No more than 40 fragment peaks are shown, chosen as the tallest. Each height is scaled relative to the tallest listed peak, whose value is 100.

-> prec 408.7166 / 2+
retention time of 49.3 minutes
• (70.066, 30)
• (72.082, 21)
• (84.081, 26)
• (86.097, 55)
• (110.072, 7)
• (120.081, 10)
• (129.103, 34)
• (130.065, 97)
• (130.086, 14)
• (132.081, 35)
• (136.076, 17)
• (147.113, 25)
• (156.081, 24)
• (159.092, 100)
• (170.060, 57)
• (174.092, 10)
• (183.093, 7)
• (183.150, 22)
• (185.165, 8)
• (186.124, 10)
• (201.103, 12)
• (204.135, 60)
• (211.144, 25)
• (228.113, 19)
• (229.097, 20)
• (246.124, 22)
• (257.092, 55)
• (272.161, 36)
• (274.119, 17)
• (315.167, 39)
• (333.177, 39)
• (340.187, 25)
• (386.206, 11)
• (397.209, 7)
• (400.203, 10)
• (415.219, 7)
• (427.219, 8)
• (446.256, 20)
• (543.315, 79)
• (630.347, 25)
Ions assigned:
y1 147.113
y2 204.135
y3 333.177
y5 543.315
y5^2 272.161
y6 630.347
b2 274.119
y1-18 129.103
y1-17 130.086
y2-18 186.124
y3-18 315.167
a2 246.124
parent-17^2 400.203
PL-28 internal 183.150
PL internal 211.144
PLE internal 340.187
PLEG internal 397.209
SPLE internal 427.219
imm P 70.066
imm K-17 84.081
imm L/I 86.097
imm W 159.092
ID: WSPLEGK
How sure: 0.99
Could also be: none close
Molecular formula: C38H57N9O11
Intensity explained: 62%
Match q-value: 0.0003
Organism: Segatella baroniae
Observed mass: 815.419 Da
Stretches of unproven order: P3-L4

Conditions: The sample derives from Segatella baroniae B14. Conditions of this sample: strain: B14; material: cells; medium: M2-B. The peptides result from digestion with trypsin. Mass spectrometer Q Exactive HF, fragmentation HCD.